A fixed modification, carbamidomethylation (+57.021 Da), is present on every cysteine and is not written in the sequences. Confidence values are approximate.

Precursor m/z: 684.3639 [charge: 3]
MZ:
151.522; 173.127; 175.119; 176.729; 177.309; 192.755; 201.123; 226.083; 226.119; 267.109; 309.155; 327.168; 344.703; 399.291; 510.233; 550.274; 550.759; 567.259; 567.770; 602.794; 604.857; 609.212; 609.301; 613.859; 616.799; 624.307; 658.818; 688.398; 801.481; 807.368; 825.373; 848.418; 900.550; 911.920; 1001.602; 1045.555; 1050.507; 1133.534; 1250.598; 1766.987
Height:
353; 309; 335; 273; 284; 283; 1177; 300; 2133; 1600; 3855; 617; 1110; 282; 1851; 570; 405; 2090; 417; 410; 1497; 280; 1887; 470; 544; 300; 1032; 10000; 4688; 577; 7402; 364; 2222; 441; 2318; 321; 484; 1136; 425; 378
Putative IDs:
* HESGVVTDPQTVLPTTTLR | confident
Chemical formula: C88H147N25O31
Bond coverage: 9 of 18
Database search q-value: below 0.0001
Source protein: Inosine-5'-monophosphate dehydrogenase (guaB, P0ADG8)
Protein positions: 89-107
Measured neutral mass: 2050.070 Da
Order taken from the database: H1-E2, S3-V5, T7-D8, P9-Q10, P14-L18
Assignments: 688.398 -> y6; 825.373 -> b8; 801.481 -> y7; 309.155 -> internal-PQT-H2O; 1001.602 -> y9; 900.550 -> y8; 226.119 -> internal-PQ; 567.259 -> b11-H2O++; 609.301 -> b6; 510.233 -> b5; 267.109 -> b2; 604.857 -> y11-H2O++; 201.123 -> internal-VT; 344.703 -> y6++; 327.168 -> internal-PQT; 807.368 -> b8-H2O; 616.799 -> b12-H2O++; 613.859 -> y11++; 1250.598 -> b12; 175.119 -> y1; 173.127 -> internal-VT-CO

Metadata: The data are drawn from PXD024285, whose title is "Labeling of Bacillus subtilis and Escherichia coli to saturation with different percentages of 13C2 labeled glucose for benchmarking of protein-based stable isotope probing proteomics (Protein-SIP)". Organisms in this study: Escherichia coli and Bacillus subtilis subsp. subtilis 6051-HGW. Sample conditions: strain: K12; material: cells; medium: M9 minimal medium with glucose; treatment: glucose-2-13C labeling; dose: 0% 13C2 glucose (natural abundance). The peptides result from digestion with trypsin. Tandem mass spectra were obtained on Q Exactive Plus by means of HCD fragmentation.